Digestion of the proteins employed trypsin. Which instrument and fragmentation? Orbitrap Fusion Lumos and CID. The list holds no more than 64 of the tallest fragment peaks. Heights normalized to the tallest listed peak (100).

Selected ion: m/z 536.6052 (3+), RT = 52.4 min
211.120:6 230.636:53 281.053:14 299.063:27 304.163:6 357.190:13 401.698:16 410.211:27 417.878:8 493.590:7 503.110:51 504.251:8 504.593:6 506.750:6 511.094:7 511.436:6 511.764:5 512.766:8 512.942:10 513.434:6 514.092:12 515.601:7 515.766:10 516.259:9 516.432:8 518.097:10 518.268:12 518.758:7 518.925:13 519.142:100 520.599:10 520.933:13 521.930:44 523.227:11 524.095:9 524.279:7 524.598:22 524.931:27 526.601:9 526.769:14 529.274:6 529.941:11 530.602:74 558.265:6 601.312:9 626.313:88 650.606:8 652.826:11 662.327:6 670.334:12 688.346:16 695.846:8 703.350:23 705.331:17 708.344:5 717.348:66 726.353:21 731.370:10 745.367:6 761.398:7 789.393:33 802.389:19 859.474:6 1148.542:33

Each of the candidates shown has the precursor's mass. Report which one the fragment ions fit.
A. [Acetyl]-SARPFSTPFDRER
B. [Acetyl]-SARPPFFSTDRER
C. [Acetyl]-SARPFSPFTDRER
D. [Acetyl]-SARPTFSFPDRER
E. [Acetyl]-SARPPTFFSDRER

A, peptide [Acetyl]-SARPFSTPFDRER. The counts of b and y ions that match are 12 for A, 7 for B, 10 for C, 9 for D and 8 for E.

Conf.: high
Peak labels: y2 (304.163), y3^2 (230.636), y6^2 (410.211), y8^2 (504.251), y10^2 (626.313), y10^3 (417.878), y12^3 (493.590), b3 (357.190), b5 (601.312), b6 (688.346), b7 (789.393), b10 (1148.542), b11^2 (652.826), b12^2 (717.348), y4-17 (558.265), y5-17 (705.331), y6-17 (802.389), y6-17^2 (401.698), y11-17^2 (695.846), y12-17^2 (731.370), b6-18 (670.334), b12-18^2 (708.344), a7 (761.398), precursor-18^3 (530.602), PFDR internal (516.259)